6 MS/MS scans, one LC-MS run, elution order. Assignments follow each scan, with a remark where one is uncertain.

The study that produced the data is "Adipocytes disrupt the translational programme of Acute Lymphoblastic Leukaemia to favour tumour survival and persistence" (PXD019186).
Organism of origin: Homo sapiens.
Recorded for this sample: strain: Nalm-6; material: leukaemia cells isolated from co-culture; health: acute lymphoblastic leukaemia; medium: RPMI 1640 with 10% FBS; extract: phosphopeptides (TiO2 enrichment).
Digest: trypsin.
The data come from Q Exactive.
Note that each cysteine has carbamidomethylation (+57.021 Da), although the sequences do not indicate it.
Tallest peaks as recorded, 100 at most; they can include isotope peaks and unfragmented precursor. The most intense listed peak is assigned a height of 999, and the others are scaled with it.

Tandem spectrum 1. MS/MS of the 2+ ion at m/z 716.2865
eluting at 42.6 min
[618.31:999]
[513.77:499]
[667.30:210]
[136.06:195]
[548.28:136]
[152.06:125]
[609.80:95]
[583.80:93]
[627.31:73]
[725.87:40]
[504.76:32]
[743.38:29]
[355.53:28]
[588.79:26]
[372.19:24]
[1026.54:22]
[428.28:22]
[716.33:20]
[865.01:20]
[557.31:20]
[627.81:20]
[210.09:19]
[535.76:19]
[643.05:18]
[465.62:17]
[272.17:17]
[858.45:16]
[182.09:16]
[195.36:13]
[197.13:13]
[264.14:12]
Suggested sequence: S(ph)AS(ph)PSVGEERPR
Match confidence: 99%
Annotation:
y2: 272.17
y6^2: 372.19
y3: 428.28
y9-18^2: 504.76
y9^2: 513.77
y10-98^2: 548.28
y4: 557.31
y11-98^2: 583.80
prec-98^2: 667.30
y6: 743.38
y9: 1026.54

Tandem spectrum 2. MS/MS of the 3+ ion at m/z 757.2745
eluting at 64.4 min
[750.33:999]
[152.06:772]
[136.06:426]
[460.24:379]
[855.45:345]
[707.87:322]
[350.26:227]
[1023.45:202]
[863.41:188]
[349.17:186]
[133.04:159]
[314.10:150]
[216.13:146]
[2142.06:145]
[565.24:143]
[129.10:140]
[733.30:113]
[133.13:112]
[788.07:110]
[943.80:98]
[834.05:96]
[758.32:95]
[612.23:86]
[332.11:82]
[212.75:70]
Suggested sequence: DSELSDTDS(ph)GCCLGQSESDK
Match confidence: 35%
Could also be: DSELS(ph)DTDSGCCLGQSESDK (35%); DSELSDT(ph)DSGCCLGQSESDK (20%)
Too few site-determining ions to place the modification firmly.
Annotation for the first candidate:
y1-18: 129.10
imm. C(cam): 133.04
b3-18: 314.10
b3: 332.11
y3: 349.17
y5: 565.24
y11-17^2: 612.23
y7-17: 733.30
y7: 750.33
y8: 863.41
y9: 1023.45

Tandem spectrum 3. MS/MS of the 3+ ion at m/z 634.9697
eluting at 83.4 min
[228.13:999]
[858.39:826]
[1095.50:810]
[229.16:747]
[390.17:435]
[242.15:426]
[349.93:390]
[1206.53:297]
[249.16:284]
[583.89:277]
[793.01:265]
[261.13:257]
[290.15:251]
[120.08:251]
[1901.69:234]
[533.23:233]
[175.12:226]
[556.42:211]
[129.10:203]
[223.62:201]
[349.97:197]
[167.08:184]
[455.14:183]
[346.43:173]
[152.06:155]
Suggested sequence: VQVAALQAS(ph)PPLDQDDR
Match confidence: 90%
Annotation:
y1: 175.12
b2: 228.13
int. VAA: 242.15
y2: 290.15
y4: 533.23
y7: 858.39
y10-98: 1095.50

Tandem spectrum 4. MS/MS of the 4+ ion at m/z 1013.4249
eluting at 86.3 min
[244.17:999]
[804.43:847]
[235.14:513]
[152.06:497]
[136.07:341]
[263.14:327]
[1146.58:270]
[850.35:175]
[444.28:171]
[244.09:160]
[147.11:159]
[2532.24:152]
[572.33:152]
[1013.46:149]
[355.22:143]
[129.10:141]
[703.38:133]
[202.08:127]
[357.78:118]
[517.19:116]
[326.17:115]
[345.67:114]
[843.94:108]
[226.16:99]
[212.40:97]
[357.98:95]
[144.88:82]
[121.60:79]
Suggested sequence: YVES(ph)DDEKPLDDETVNEDASNENSENDITMQSLPK
Match confidence: 20%
Could also be: YVESDDEKPLDDETVNEDAS(ph)NENSENDITMQSLPK (15%); YVESDDEKPLDDETVNEDASNENS(ph)ENDITMQSLPK (10%); YVESDDEKPLDDET(ph)VNEDASNENSENDITMQSLPK (10%)
Too few site-determining ions to place the modification firmly.
Annotation for the first candidate:
y1-18: 129.10
y1: 147.11
int. SN: 202.08
y2-18: 226.16
a2: 235.14
int. NE: 244.09
y2: 244.17
b2: 263.14
int. PLD: 326.17
y4: 444.28
y5: 572.33
y6: 703.38
y7: 804.43
y10: 1146.58

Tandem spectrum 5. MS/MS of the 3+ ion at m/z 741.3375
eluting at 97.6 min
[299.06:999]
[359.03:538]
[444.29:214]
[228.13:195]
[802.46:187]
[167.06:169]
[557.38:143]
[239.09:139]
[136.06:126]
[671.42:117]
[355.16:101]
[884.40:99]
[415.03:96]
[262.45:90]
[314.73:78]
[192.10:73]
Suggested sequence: INLCIHS(ph)EEEDMNLGLVR
Match confidence: 90%
Annotation:
b2: 228.13
y4: 444.29
y5: 557.38
y6: 671.42
y7: 802.46

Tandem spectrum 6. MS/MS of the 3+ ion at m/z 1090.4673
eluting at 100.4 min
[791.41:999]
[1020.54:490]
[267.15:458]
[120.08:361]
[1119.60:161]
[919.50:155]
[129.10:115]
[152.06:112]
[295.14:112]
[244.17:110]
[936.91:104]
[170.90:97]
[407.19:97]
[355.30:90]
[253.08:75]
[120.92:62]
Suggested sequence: unidentified